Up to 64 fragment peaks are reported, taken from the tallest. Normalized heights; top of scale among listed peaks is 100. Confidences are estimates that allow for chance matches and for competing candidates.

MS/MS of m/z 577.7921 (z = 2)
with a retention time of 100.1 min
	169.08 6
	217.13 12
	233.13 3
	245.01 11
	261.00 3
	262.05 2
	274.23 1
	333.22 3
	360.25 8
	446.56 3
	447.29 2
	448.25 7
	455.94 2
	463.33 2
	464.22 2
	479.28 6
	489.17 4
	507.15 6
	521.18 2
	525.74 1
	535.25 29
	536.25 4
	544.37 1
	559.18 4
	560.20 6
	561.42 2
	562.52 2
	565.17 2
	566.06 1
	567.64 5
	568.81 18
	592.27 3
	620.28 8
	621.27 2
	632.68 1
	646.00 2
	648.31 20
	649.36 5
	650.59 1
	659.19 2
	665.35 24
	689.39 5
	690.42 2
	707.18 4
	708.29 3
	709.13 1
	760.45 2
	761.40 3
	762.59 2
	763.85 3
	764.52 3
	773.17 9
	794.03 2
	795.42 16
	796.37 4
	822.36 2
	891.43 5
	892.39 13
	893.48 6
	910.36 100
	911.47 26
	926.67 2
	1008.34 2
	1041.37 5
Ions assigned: 333.22 = y3 +SVK | 448.25 = y4 +D | 535.25 = y5 +S | 648.31 = y6 +I | 795.42 = y7 +F | 910.36 = y8 +D | 1041.37 = y9 +M | 521.18 = y9^2 | 245.01 = b2 +LM | 360.25 = b3 +D | 507.15 = b4 +F | 620.28 = b5 +I | 707.18 = b6 +S | 822.36 = b7 +D | 1008.34 = b9 +SV | 892.39 = y8-18 | 489.17 = b4-18 | 689.39 = b6-18 | 891.43 = b8-18 | 217.13 = a2 | 479.28 = a4 | 592.27 = a5 | 568.81 = precursor-18^2 | 536.25 = y5+i | 621.27 = b5+i | 649.36 = y6+i | 690.42 = b6-18+i | 796.37 = y7+i | 911.47 = y8+i
Leading candidate: LMDFISDSVK
Confidence: 99%
Runners-up: none found
Chemical formula: C51H83N11O17S
Mass error: +0.6 ppm
Measured neutral mass: 1153.570 Da

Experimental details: Sample source (organism): Lathyrus oleraceus. For digestion, trypsin was used. Spectra from LTQ Orbitrap, fragmentation method CID. Expect fragment mass errors of up to 0.5 m/z.